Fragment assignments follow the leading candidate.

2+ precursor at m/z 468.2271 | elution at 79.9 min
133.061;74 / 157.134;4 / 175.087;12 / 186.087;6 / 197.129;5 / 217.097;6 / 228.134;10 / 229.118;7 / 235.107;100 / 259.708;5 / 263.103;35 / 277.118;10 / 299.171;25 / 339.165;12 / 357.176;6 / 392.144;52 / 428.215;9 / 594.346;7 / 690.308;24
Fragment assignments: 133.06 is y1, 263.10 is b2, 392.14 is b3, 690.31 is b6, 228.13 is y2-H2O, 229.12 is y2-NH3, 299.17 is y3-H2O, 235.11 is a2, 186.09 is int NA, 277.12 is int FE, 339.17 is int ELN-H2O, 357.18 is int ELN, 428.22 is int ELNA
Best match: DFELNALN (confident, 98%)
Modifications: none
Backbone bonds with an ion: 4 of 7
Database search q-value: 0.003
Taxon: Mus musculus
Precursor neutral mass: 934.440 Da
Termini: one end was not made by the enzyme
Order not shown by the fragments: D1-F2, L4-A6

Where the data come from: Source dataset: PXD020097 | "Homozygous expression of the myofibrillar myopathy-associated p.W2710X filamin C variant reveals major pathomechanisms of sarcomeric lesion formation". Material from Mus musculus was analysed. Sample conditions: material: soleus muscle fiber sarcoplasm, laser-microdissected; extract: tryptic digest. Protein cleavage by trypsin. Measured on Q Exactive.